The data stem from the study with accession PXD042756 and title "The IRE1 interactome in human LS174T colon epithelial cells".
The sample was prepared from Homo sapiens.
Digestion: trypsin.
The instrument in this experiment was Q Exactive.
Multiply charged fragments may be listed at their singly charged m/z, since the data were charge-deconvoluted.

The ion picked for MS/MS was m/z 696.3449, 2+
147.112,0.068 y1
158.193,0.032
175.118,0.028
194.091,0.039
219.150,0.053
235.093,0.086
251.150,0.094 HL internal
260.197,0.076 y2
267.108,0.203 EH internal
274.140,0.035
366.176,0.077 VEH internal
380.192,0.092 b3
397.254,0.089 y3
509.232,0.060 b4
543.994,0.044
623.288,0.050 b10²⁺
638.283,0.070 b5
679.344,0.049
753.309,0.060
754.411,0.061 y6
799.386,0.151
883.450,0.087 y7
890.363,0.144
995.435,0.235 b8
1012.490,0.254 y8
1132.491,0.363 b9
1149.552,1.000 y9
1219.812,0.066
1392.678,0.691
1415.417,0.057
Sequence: LEHEEEVEHLK - 99%
Modified residues: none; Calculated monoisotopic mass: 1390.6729 Da; Error: +1.7 ppm; Bonds covered: 7 of 10; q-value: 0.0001; Termini: one end was not made by the enzyme; Order not fixed by the main ion series: L1-E2, E6-E8